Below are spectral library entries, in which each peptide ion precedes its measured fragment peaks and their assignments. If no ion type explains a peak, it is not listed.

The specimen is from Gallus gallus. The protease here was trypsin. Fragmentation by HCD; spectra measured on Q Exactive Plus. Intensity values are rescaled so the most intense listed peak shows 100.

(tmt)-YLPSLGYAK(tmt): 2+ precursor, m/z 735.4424
1) 136.076/7 imm. Y
2) 157.097/2 internal PS-CO
3) 185.092/3 internal PS
4) 230.170/86 whole tag
5) 280.164/2 internal LPS-H2O
6) 298.175/2 internal LPS
7) 355.196/3 internal PSLG
8) 365.238/27 a1
9) 376.275/30 y1
10) 393.232/100 b1
11) 447.312/21 y2
12) 478.322/23 a2
13) 482.786/4 y7++
14) 506.316/66 b2
15) 539.326/2 y8++
16) 610.375/11 y3
17) 662.402/2 a4
18) 667.396/29 y4
19) 690.402/9 b4
20) 775.490/5 a5
21) 780.480/10 y5
22) 803.486/7 b5
23) 860.507/8 b6
24) 867.512/11 y6
25) 946.556/4 y7-H2O
26) 964.564/97 y7
27) 1077.650/18 y8
28) 1094.607/4 b8
Assignment confidence: secure

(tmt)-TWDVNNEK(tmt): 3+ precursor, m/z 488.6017
1) 102.055/7 imm. E
2) 230.170/43 whole tag
3) 303.218/3 a1
4) 331.218/11 b1
5) 376.274/53 y1
6) 482.928/3 precursor-NH3+++
7) 505.317/15 y2
8) 517.295/12 b2
9) 602.333/7 y3-NH3
10) 619.362/15 y3
11) 632.323/100 b3
12) 716.373/11 y4-NH3
13) 731.395/15 b4
14) 733.405/4 y4
15) 845.421/7 b5
Assignment confidence: secure

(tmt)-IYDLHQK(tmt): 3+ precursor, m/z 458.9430
1) 101.071/3 imm. Q
2) 110.071/100 imm. H
3) 136.076/6 imm. Y
4) 223.154/5 internal LH-CO
5) 230.170/38 whole tag
6) 251.150/11 internal LH
7) 266.124/3 internal HQ
8) 315.259/8 a1
9) 321.200/24 y3++
10) 343.253/14 b1
11) 376.275/35 y1
12) 377.742/7 y4++
13) 436.247/3 b5++
14) 453.268/1 precursor-NH3+++
15) 486.325/6 y2-H2O
16) 487.307/16 y2-NH3
17) 504.333/50 y2
18) 506.317/6 b2
19) 516.786/2 y6++
20) 621.343/79 b3
21) 641.390/5 y3
22) 734.427/22 b4
23) 871.485/3 b5
Assignment confidence: secure